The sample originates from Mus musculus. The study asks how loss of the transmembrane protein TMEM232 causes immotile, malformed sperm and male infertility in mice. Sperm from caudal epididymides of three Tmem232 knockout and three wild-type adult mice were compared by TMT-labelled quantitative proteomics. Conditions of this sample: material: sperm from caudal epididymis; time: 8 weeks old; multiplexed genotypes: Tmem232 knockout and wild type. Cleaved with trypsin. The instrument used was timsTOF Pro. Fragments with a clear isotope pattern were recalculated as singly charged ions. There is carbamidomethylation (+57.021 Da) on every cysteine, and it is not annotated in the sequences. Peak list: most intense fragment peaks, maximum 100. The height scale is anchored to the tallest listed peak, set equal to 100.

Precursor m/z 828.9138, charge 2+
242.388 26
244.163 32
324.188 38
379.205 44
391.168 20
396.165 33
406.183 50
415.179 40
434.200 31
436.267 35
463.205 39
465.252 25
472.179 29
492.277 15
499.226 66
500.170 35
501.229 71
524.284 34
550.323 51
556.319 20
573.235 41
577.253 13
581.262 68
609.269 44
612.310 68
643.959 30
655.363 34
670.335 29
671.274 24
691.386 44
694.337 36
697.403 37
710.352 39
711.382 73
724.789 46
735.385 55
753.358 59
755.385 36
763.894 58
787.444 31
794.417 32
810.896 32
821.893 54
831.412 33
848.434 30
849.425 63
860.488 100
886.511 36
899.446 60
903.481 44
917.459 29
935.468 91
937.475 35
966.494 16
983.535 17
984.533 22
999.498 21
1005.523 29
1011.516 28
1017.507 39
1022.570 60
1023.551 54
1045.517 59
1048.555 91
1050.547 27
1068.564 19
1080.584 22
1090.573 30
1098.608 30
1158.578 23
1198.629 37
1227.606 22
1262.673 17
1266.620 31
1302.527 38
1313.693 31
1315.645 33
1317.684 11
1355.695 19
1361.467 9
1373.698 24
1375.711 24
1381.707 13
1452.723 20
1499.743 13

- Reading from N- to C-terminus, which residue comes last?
  Q = glutamine.

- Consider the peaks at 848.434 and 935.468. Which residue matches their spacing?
  Here the gap is 87.034, a match for serine (S) with its residue mass of 87.032.

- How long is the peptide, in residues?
  Residue count: 14.

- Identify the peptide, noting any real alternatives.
  FENAFLSHVISQHQ
Confidence in the match: high, 99%

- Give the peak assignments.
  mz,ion
499.226,y4
612.310,y5
711.382,y6
848.434,y7
935.468,y8
1048.555,y9
755.385,y13^2
391.168,b3
609.269,b5
1045.517,b9
1158.578,b10
1373.698,b12
831.412,y7-NH3
917.459,y8-H2O
1227.606,b11-H2O
1355.695,b12-H2O

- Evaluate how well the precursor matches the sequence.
  The theoretical m/z is 828.9101, which gives an error of +4.5 ppm.

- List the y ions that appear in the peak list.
  y4, y5, y6, y7, y8, y9 and y13.

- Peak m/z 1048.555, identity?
  The peak at m/z 1048.555 belongs to y9, i.e. the last 9 residues (LSHVISQHQ), charge 1+.